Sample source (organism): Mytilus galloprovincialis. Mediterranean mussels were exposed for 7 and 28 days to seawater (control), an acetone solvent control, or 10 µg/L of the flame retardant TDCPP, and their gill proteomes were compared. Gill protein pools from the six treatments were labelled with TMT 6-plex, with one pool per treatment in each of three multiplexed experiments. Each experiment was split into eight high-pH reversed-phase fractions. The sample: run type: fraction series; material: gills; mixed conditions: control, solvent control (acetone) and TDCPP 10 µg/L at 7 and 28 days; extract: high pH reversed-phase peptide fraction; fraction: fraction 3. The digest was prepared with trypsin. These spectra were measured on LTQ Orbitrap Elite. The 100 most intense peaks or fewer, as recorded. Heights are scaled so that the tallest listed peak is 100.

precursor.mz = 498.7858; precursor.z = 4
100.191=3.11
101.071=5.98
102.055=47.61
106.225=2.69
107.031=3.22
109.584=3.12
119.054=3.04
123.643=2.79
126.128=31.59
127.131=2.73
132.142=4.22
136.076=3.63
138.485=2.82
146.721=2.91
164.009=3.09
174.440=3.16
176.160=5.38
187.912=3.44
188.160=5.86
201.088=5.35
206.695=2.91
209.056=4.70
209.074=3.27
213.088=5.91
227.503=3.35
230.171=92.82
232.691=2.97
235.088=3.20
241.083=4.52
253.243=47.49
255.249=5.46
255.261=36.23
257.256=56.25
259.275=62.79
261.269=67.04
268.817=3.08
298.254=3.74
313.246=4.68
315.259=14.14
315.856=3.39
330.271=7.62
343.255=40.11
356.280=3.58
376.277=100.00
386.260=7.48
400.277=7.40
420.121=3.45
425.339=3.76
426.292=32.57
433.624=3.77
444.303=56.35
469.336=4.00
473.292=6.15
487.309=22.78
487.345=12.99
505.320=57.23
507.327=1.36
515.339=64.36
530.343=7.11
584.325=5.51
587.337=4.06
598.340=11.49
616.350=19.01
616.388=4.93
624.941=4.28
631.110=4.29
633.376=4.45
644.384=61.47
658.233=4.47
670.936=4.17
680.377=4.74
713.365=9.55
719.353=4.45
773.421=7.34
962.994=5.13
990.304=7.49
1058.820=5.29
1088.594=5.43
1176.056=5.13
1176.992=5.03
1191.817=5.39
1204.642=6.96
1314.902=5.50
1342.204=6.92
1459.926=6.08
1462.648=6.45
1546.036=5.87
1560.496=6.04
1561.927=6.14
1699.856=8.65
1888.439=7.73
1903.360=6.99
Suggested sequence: (tmt)-LTAEEK(tmt)DNQEK(tmt) - 0.99
Calculated mass: 1991.1144 Da
Error: -0.1 ppm
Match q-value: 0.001
From protein: Elongation factor 2 (MGAL_10B026869, A0A8B6EYD8)
Location: 307-317
Neutral mass: 1991.114 Da
Order not fixed by the main ion series: K6-N8
Peak assignments: 101.071 [imm(Q)]; 102.055 [imm(E)]; 126.128 [reporter ion]; 127.131 [reporter ion]; 230.171 [whole tag]; 315.259 [a1]; 343.255 [b1]; 376.277 [y1]; 426.292 [b2-H2O]; 444.303 [b2]; 487.309 [y2-H2O]; 487.345 [a3]; 505.320 [y2]; 515.339 [b3]; 587.337 [int(K(tmt)DN)]; 616.350 [y3-NH3]; 616.388 [a4]; 633.376 [y3]; 644.384 [b4]; 680.377 [b8²⁺]; 773.421 [b5]